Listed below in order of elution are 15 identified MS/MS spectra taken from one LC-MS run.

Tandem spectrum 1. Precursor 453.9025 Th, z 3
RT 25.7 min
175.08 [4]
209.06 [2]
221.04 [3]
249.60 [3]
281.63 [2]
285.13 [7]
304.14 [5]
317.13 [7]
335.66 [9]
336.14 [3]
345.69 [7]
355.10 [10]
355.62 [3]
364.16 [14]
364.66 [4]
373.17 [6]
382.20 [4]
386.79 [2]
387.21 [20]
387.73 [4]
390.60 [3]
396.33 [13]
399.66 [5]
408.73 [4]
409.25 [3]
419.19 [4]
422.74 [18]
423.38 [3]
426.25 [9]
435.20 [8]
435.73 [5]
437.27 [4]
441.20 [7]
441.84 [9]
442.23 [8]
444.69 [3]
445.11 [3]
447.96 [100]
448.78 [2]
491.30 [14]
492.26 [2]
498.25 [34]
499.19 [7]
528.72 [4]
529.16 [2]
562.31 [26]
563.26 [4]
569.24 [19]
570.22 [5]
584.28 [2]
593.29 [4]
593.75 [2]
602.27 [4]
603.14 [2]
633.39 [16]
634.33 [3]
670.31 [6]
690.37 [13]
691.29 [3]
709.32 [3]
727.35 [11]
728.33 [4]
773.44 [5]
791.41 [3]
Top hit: [TMTpro]-ADAAGTAGHER
Confidence: near certain, 99%
Modified residues: a TMTpro tag on the N-terminus; Mass error: -0.5 ppm; Share of listed intensity explained: 74%; Cleavages seen: 9 of 10; Residues whose order the peaks leave open: A1-D2
Assigned peaks: 175.08: y1, 304.14: y2, 441.20: y3, 498.25: y4, 569.24: y5, 670.31: y6, 335.66: y6(2+), 727.35: y7, 364.16: y7(2+), 399.66: y8(2+), 435.20: y9(2+), 491.30: b2, 562.31: b3, 633.39: b4, 690.37: b5, 791.41: b6, 396.33: b6(2+), 593.29: b10(2+), 426.25: y9-H2O(2+), 773.44: b6-H2O, 387.21: b6-H2O(2+), 422.74: b7-H2O(2+), 447.96: parent-H2O(3+), 492.26: b2+i, 499.19: y4+i, 563.26: b3+i, 570.22: y5+i, 634.33: b4+i, 691.29: b5+i, 728.33: y7+i

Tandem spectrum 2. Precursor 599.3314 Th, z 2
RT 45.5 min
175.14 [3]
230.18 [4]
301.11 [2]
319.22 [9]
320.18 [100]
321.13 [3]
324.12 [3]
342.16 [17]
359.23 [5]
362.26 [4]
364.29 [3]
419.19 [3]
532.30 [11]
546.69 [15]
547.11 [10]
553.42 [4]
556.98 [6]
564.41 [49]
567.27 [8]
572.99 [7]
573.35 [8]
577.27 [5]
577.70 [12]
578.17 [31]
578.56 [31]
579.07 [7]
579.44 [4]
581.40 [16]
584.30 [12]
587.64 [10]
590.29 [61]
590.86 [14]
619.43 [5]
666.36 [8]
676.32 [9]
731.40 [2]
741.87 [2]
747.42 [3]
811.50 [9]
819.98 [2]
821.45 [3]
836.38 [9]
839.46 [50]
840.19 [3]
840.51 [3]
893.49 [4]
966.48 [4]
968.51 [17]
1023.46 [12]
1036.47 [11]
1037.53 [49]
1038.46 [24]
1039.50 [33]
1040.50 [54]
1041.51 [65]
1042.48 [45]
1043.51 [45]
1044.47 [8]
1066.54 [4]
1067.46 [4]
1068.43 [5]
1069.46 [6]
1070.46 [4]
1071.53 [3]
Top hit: [TMTpro]-GGLSGYPSR
Confidence: near certain, 99%
Modified residues: a TMTpro tag on the N-terminus; Mass error: +0.7 ppm; Share of listed intensity explained: 21%; Cleavages seen: 7 of 8; Residues whose order the peaks leave open: P7-S8
Assigned peaks: 175.14: y1, 359.23: y3, 666.36: y6, 836.38: y8, 362.26: b1, 419.19: b2, 532.30: b3, 619.43: b4, 676.32: b5, 839.46: b6, 1023.46: b8, 342.16: y3-NH3, 821.45: b6-H2O, 811.50: a6, 590.29: parent-H2O(2+)

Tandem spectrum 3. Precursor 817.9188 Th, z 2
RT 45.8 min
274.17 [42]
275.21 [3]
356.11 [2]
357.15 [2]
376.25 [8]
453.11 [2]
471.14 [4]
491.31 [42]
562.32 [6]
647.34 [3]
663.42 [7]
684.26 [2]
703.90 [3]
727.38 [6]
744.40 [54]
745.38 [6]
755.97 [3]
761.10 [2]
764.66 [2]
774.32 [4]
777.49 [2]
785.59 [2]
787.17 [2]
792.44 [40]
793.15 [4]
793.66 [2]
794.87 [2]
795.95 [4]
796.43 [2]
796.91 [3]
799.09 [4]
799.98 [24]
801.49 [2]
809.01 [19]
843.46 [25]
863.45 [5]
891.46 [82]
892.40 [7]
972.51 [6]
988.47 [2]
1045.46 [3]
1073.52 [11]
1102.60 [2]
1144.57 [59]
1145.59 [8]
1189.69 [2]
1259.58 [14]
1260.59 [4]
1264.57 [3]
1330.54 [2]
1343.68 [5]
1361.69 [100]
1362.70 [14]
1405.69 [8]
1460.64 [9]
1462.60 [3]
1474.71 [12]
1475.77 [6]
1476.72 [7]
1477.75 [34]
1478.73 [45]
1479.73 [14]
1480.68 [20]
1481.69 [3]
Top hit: [TMTpro]-ADATEVPGGSGDVR
Confidence: near certain, 99%
Modified residues: a TMTpro tag on the N-terminus; Mass error: -0.1 ppm; Share of listed intensity explained: 71%; Cleavages seen: 12 of 13; Residues whose order the peaks leave open: G11-D12
Assigned peaks: 274.17: y2, 647.34: y7, 744.40: y8, 843.46: y9, 972.51: y10, 1073.52: y11, 1144.57: y12, 1259.58: y13, 376.25: b1, 491.31: b2, 562.32: b3, 663.42: b4, 792.44: b5, 891.46: b6, 988.47: b7, 1045.46: b8, 1102.60: b9, 1189.69: b10, 1361.69: b12, 1460.64: b13, 727.38: y8-NH3, 774.32: b5-H2O, 1343.68: b12-H2O, 863.45: a6, 809.01: parent-H2O(2+), 745.38: y8+i, 892.40: b6+i, 1145.59: y12+i, 1260.59: y13+i, 1362.70: b12+i

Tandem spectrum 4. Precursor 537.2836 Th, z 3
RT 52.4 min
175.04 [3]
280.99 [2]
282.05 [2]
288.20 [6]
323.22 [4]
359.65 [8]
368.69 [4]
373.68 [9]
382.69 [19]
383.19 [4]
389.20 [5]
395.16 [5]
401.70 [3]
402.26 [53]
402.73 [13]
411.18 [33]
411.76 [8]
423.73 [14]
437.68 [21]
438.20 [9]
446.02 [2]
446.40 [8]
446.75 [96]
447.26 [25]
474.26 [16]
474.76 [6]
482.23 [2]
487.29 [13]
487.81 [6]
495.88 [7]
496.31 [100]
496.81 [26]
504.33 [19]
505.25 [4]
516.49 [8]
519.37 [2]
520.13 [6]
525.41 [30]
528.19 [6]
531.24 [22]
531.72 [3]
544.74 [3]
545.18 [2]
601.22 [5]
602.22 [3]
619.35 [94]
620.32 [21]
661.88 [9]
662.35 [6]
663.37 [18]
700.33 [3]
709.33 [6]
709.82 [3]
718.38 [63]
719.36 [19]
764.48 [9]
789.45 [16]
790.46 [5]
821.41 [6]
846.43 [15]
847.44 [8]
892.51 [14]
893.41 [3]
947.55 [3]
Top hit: [TMTpro]-AASETGAVDDTLR
Confidence: near certain, 99%
Modified residues: a TMTpro tag on the N-terminus; Mass error: +0.6 ppm; Share of listed intensity explained: 70%; Cleavages seen: 8 of 12; Residues whose order the peaks leave open: A1-E4, L12-R13
Assigned peaks: 288.20: y2, 389.20: y3, 504.33: y4, 619.35: y5, 359.65: y6(2+), 789.45: y7, 395.16: y7(2+), 846.43: y8, 423.73: y8(2+), 947.55: y9, 474.26: y9(2+), 663.37: b4, 764.48: b5, 821.41: b6, 411.18: b6(2+), 892.51: b7, 446.75: b7(2+), 496.31: b8(2+), 661.88: b11(2+), 402.26: b6-H2O(2+), 437.68: b7-H2O(2+), 487.29: y4-NH3 or b8-H2O(2+), 718.38: y6 or b12(2+), 505.25: y4+i, 620.32: y5+i, 790.46: y7+i, 847.44: y8+i, 893.41: b7+i

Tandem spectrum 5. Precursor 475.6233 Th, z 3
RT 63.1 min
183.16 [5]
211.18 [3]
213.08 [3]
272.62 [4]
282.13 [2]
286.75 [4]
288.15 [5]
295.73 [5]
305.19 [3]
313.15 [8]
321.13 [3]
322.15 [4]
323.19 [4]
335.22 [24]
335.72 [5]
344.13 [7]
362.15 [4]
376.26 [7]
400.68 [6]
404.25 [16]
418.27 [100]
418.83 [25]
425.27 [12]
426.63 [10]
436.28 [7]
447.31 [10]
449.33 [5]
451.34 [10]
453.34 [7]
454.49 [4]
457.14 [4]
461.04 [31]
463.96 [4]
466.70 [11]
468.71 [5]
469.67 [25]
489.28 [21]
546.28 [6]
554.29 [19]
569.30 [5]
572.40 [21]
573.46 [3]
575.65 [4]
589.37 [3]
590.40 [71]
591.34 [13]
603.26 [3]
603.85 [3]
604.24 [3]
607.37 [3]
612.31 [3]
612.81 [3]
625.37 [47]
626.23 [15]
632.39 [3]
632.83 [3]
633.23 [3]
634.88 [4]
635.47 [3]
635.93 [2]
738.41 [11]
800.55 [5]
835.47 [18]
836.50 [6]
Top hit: [TMTpro]-ALTPIAEHLR
Confidence: near certain, 99%
Modified residues: a TMTpro tag on the N-terminus; Mass error: +0.6 ppm; Share of listed intensity explained: 60%; Cleavages seen: 8 of 9; Residues whose order the peaks leave open: L9-R10
Assigned peaks: 288.15: y2, 425.27: y3, 554.29: y4, 625.37: y5, 738.41: y6, 835.47: y7, 418.27: y7(2+), 376.26: b1, 489.28: b2, 590.40: b3, 800.55: b5, 436.28: b6(2+), 569.30: b8(2+), 572.40: b3-H2O, 313.15: y5(2+) or y8(3+), 469.67: parent-H2O(3+), 573.46: b3-H2O+i, 591.34: b3+i, 626.23: y5+i, 836.50: y7+i

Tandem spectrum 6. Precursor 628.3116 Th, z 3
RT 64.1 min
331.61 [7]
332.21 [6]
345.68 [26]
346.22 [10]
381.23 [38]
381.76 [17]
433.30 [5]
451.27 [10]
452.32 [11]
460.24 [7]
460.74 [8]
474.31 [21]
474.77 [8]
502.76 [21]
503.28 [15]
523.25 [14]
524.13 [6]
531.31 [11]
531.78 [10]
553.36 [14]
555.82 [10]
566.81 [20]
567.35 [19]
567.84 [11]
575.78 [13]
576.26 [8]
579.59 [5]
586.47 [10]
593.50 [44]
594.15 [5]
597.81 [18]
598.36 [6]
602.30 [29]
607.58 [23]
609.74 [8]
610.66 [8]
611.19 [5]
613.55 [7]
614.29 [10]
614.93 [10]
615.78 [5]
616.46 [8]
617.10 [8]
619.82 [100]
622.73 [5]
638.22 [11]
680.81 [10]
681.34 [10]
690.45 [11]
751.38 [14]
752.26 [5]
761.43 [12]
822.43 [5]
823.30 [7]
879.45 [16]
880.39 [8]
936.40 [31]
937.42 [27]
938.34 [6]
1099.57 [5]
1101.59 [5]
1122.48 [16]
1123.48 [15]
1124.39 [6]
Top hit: [TMTpro]-FTHAWGGAIDTC[Carbamidomethyl]SR
Confidence: near certain, 99%
Modified residues: a TMTpro tag on the N-terminus and carbamidomethylation on C12; Mass error: +0.7 ppm; Share of listed intensity explained: 36%; Cleavages seen: 10 of 13; Residues whose order the peaks leave open: T11-R14
Assigned peaks: 523.25: y4, 638.22: y5, 751.38: y6, 822.43: y7, 879.45: y8, 936.40: y9, 1122.48: y10, 452.32: b1, 553.36: b2, 690.45: b3, 345.68: b3(2+), 761.43: b4, 381.23: b4(2+), 474.31: b5(2+), 502.76: b6(2+), 531.31: b7(2+), 566.81: b8(2+), 681.34: b10(2+), 524.13: y4+i, 752.26: y6+i, 880.39: y8+i

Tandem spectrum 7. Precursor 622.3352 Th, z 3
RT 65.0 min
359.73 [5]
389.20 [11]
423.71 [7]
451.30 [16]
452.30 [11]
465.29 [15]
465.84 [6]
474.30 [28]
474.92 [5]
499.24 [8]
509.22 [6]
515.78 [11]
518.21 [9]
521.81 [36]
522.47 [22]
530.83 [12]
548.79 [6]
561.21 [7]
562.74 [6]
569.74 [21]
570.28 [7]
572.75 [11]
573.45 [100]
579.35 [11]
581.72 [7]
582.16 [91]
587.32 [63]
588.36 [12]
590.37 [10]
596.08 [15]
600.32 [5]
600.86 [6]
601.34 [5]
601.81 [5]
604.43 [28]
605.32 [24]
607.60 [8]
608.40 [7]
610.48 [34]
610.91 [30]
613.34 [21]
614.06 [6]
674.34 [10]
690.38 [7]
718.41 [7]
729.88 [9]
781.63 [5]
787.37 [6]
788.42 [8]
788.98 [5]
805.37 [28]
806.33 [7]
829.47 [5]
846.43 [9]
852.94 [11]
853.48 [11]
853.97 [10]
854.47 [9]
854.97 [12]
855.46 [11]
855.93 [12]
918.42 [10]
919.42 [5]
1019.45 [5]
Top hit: [TMTpro]-TLAQQTLDATEVDR
Confidence: very likely, 90%
Modified residues: a TMTpro tag on the N-terminus; Mass error: -1.3 ppm; Share of listed intensity explained: 20%; Cleavages seen: 8 of 13; Residues whose order the peaks leave open: T1-A3, A9-T10, V12-R14
Assigned peaks: 389.20: y3, 518.21: y4, 690.38: y6, 805.37: y7, 918.42: y8, 1019.45: y9, 590.37: b3, 718.41: b4, 846.43: b5, 530.83: b7(2+), 787.37: y7-H2O, 829.47: b5-NH3, 521.81: b7-H2O(2+), 579.35: b8-H2O(2+), 788.42: b12(2+) or y7-NH3, 806.33: y7+i, 919.42: y8+i

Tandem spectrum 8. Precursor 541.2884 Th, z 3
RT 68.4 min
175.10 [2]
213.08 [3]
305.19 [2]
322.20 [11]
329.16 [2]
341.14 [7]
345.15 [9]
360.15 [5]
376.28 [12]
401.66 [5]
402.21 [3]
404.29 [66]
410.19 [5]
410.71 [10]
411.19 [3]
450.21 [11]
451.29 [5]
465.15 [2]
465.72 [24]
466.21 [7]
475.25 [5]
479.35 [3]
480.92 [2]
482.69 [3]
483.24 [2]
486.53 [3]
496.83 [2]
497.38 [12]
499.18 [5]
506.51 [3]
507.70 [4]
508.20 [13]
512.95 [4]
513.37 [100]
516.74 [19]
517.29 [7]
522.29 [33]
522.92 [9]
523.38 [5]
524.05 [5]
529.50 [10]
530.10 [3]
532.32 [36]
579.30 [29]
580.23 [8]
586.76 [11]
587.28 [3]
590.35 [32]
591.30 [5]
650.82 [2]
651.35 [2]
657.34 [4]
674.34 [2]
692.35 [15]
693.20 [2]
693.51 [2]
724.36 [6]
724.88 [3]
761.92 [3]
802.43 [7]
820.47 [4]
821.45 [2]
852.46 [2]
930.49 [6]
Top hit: [TMTpro]-AVDPDQLEQFR
Confidence: near certain, 99%
Modified residues: a TMTpro tag on the N-terminus; Mass error: +0.1 ppm; Share of listed intensity explained: 59%; Cleavages seen: 9 of 10; Residues whose order the peaks leave open: P4-D5
Assigned peaks: 175.10: y1, 322.20: y2, 450.21: y3, 579.30: y4, 692.35: y5, 820.47: y6, 410.71: y6(2+), 516.74: y8(2+), 376.28: b1, 475.25: b2, 590.35: b3, 802.43: b5, 930.49: b6, 465.72: b6(2+), 522.29: b7(2+), 586.76: b8(2+), 650.82: b9(2+), 724.36: b10(2+), 674.34: y5-H2O, 513.37: b7-H2O(2+), 508.20: y8-NH3(2+) or y8-H2O(2+), 451.29: y3+i, 580.23: y4+i, 591.30: b3+i, 693.20: y5+i, 821.45: y6+i

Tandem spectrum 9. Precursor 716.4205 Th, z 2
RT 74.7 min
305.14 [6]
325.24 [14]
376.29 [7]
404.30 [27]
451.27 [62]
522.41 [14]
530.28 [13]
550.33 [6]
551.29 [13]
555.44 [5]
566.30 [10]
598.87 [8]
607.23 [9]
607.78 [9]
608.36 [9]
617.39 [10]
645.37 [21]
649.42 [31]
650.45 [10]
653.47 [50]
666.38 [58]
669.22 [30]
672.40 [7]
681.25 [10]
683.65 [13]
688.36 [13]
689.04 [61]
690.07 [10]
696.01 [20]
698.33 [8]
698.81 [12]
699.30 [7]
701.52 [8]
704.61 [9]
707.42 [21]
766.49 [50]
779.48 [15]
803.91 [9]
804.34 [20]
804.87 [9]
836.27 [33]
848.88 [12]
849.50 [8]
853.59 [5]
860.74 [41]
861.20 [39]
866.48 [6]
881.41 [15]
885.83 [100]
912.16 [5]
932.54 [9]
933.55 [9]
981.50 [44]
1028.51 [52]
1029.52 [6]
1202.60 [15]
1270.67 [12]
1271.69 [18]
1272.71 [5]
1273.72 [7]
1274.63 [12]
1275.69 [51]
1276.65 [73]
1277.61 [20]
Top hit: [TMTpro]-VFDISDK[TMTpro]
Confidence: near certain, 99%
Modified residues: a TMTpro tag on the N-terminus and a TMTpro tag on K7; Mass error: -0.1 ppm; Share of listed intensity explained: 34%; Cleavages seen: 6 of 6; Residues whose order the peaks leave open: none
Assigned peaks: 451.27: y1, 566.30: y2, 653.47: y3, 766.49: y4, 881.41: y5, 1028.51: y6, 404.30: b1, 551.29: b2, 666.38: b3, 779.48: b4, 866.48: b5, 981.50: b6, 849.50: b5-NH3, 376.29: a1, 707.42: parent-H2O(2+), 1029.52: y6+i

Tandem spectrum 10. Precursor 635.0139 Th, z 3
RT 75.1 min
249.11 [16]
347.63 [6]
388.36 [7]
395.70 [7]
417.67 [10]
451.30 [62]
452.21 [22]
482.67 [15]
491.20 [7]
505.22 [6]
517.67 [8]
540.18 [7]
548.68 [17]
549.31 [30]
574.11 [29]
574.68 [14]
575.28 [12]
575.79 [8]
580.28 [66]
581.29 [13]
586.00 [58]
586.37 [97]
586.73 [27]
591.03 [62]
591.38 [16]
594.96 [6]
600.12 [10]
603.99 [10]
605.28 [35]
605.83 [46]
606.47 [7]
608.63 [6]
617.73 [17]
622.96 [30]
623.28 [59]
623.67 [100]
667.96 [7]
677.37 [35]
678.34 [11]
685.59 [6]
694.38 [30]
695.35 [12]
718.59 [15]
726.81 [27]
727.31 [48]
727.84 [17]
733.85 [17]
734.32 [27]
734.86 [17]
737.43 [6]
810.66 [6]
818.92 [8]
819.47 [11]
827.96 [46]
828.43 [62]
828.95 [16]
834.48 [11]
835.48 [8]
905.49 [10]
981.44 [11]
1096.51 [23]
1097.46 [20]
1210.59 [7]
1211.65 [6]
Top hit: [TMTpro]-AEIDTFDLNEK[TMTpro]
Confidence: near certain, 99%
Modified residues: a TMTpro tag on the N-terminus and a TMTpro tag on K11; Mass error: -1.7 ppm; Share of listed intensity explained: 32%; Cleavages seen: 8 of 10; Residues whose order the peaks leave open: A1-E2, I3-D4
Assigned peaks: 451.30: y1, 580.28: y2, 694.38: y3, 347.63: y3(2+), 586.00: y7(2+), 505.22: b2, 834.48: b5, 417.67: b5(2+), 981.44: b6, 491.20: b6(2+), 1096.51: b7, 548.68: b7(2+), 605.28: b8(2+), 727.31: b10(2+), 905.49: y5-NH3, 452.21: y1+i, 581.29: y2+i, 695.35: y3+i, 1097.46: b7+i

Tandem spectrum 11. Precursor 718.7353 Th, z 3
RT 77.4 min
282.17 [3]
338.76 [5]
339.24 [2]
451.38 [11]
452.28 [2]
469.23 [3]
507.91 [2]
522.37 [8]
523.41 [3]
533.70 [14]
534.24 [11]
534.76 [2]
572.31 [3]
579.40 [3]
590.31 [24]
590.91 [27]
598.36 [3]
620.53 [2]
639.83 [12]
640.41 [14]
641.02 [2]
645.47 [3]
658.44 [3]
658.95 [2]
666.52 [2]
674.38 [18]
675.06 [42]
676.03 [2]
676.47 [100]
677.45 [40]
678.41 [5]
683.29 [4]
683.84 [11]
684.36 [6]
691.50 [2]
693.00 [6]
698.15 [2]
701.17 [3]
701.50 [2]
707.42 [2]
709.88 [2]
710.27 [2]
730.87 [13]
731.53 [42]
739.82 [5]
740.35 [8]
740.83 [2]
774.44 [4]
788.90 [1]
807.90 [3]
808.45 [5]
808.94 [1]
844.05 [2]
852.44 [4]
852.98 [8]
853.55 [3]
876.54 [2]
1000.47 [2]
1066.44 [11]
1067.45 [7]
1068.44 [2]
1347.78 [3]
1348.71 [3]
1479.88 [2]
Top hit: [TMTpro]-EPNEYEIVSIPGAK[TMTpro]
Confidence: near certain, 99%
Modified residues: a TMTpro tag on the N-terminus and a TMTpro tag on K14; Mass error: -1.1 ppm; Share of listed intensity explained: 57%; Cleavages seen: 10 of 13; Residues whose order the peaks leave open: E1-N3, Y5-E6
Assigned peaks: 451.38: y1, 522.37: y2, 579.40: y3, 676.47: y4, 338.76: y4(2+), 876.54: y6, 645.47: b3, 774.44: b4, 1066.44: b6, 533.70: b6(2+), 590.31: b7(2+), 639.83: b8(2+), 683.84: b9(2+), 739.82: b10(2+), 658.44: y4-H2O, 1347.78: b9-H2O, 1348.71: b9-NH3, 674.38: b9-H2O(2+), 730.87: b10-H2O(2+), 807.90: b12-H2O(2+), 452.28: y1+i, 523.41: y2+i, 677.45: y4+i, 1067.45: b6+i

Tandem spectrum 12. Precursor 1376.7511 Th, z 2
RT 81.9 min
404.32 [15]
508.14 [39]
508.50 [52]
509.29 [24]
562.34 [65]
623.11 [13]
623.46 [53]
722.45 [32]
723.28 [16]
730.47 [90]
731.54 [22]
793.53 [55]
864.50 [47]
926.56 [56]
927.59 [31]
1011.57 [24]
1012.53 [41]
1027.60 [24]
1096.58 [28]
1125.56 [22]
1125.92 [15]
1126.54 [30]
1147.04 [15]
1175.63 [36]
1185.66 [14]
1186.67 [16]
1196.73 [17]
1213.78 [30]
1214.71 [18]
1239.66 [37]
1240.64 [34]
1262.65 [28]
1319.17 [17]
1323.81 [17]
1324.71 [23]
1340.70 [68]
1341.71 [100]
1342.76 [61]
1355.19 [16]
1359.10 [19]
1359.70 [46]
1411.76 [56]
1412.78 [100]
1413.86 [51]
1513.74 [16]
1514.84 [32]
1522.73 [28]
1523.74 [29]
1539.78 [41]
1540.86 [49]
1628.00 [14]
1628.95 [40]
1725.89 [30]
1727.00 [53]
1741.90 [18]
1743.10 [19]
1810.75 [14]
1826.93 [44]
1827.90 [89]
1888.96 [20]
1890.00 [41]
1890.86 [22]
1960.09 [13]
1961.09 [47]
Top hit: [TMTpro]-VGTPAPVTWQATNNFAAVDGK[TMTpro]
Confidence: near certain, 99%
Modified residues: a TMTpro tag on the N-terminus and a TMTpro tag on K21; Mass error: +1.3 ppm; Share of listed intensity explained: 65%; Cleavages seen: 16 of 20; Residues whose order the peaks leave open: G2-T3, P4-A5, P6-V7, G20-K21
Assigned peaks: 508.50: y2, 623.46: y3, 722.45: y4, 793.53: y5, 864.50: y6, 1011.57: y7, 1125.56: y8, 1239.66: y9, 1340.70: y10, 1411.76: y11, 1539.78: y12, 1725.89: y13, 1826.93: y14, 404.32: b1, 562.34: b3, 730.47: b5, 926.56: b7, 1027.60: b8, 1213.78: b9, 1341.71: b10, 1412.78: b11, 1513.74: b12, 1628.00: b13, 1741.90: b14, 1888.96: b15, 1960.09: b16, 1522.73: y12-NH3, 1323.81: b10-H2O, 1324.71: b10-NH3, 1185.66: a9, 723.28: y4+i, 731.54: b5+i, 927.59: b7+i, 1214.71: b9+i, 1240.64: y9+i, 1342.76: b10+i, 1413.86: b11+i, 1523.74: y12-NH3+i, 1743.10: b14+i

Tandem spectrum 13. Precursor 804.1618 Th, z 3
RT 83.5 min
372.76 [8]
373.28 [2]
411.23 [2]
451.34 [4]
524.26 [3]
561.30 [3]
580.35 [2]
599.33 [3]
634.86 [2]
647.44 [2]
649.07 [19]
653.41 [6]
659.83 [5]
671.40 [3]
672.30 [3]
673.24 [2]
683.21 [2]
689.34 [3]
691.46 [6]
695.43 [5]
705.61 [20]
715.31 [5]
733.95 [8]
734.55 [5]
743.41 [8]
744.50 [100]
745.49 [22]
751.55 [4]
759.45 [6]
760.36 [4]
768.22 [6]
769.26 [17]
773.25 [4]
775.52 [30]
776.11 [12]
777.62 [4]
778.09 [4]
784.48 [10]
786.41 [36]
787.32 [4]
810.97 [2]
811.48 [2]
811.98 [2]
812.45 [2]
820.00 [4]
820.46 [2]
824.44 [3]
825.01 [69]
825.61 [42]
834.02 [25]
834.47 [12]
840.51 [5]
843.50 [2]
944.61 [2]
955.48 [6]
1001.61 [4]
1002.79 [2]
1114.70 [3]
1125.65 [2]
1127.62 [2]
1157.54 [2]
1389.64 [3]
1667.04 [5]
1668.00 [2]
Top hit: [TMTpro]-LVAISHASNVLGTVPPVK[TMTpro]
Confidence: near certain, 99%
Modified residues: a TMTpro tag on the N-terminus and a TMTpro tag on K18; Mass error: +1.3 ppm; Share of listed intensity explained: 58%; Cleavages seen: 10 of 17; Residues whose order the peaks leave open: L1-S5, A7-N9, P16-V17
Assigned peaks: 451.34: y1, 647.44: y3, 744.50: y4, 372.76: y4(2+), 843.50: y5, 944.61: y6, 1001.61: y7, 1114.70: y8, 743.41: y12(2+), 811.98: y13(2+), 599.33: b9(2+), 649.07: b10(2+), 705.61: b11(2+), 733.95: b12(2+), 784.48: b13(2+), 1667.04: b14, 834.02: b14(2+), 775.52: b13-H2O(2+), 825.01: b14-H2O(2+), 745.49: y4+i, 1002.79: y7+i, 1668.00: b14+i

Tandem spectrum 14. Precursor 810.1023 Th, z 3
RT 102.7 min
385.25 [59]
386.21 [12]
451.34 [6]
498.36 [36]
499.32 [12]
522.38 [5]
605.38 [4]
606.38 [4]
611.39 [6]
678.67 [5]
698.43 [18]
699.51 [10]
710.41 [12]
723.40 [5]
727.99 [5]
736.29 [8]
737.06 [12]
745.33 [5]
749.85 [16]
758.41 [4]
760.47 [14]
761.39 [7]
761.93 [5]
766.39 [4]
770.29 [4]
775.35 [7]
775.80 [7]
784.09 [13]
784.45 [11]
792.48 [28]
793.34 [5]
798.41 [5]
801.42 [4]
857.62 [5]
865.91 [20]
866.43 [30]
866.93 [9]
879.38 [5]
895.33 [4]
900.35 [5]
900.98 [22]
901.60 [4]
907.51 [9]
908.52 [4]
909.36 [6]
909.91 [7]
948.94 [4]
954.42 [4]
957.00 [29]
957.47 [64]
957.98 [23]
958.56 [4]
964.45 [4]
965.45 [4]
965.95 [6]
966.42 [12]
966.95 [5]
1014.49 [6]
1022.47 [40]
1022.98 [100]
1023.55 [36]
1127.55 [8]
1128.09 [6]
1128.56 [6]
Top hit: [TMTpro]-AQAGQFGYNNDFLSLLPLR
Confidence: near certain, 99%
Modified residues: a TMTpro tag on the N-terminus; Mass error: -0.8 ppm; Share of listed intensity explained: 48%; Cleavages seen: 9 of 18; Residues whose order the peaks leave open: A1-Q5, N9-D11, F12-L13, P17-R19
Assigned peaks: 385.25: y3, 498.36: y4, 611.39: y5, 698.43: y6, 760.47: b5, 907.51: b6, 964.45: b7, 1127.55: b8, 736.29: b11(2+), 866.43: b13(2+), 966.42: b15(2+), 1022.98: b16(2+), 957.47: b15-H2O(2+), 386.21: y3+i, 499.32: y4+i, 699.51: y6+i, 908.52: b6+i

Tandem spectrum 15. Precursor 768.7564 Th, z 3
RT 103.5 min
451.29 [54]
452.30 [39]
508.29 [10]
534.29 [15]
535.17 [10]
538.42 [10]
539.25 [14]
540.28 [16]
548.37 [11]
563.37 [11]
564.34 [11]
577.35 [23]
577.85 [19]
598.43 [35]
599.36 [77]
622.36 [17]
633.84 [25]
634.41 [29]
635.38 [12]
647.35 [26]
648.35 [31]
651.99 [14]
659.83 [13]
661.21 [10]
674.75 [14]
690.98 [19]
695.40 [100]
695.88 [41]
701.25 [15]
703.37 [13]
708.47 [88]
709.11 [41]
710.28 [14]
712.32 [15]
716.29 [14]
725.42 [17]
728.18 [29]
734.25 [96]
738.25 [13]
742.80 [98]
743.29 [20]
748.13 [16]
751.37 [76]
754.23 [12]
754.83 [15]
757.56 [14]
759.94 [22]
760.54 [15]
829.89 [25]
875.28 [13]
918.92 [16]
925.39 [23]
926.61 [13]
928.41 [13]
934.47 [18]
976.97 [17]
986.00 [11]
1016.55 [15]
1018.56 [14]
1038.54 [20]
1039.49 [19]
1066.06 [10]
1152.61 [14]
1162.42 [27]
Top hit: [TMTpro]-GLEVIEAHLLYDIPFDR
Confidence: very likely, 90%
Modified residues: a TMTpro tag on the N-terminus; Mass error: -0.5 ppm; Share of listed intensity explained: 13%; Cleavages seen: 9 of 16; Residues whose order the peaks leave open: L2-V4, I5-A7, Y11-D12, F15-R17
Assigned peaks: 534.29: y4, 647.35: y5, 925.39: y7, 1038.54: y8, 648.35: y16(3+), 703.37: b4, 1016.55: b7, 577.35: b8(2+), 633.84: b9(2+), 934.47: b14(2+)

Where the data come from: Species: Streptomyces formicae. Sample details: material: whole-cell biomass; medium: SFM agar; time: 5 days growth. The peptides come from proteins digested with trypsin. MS instrument: Orbitrap Eclipse | fragmentation: CID. Fragment tolerance: 0.5 m/z.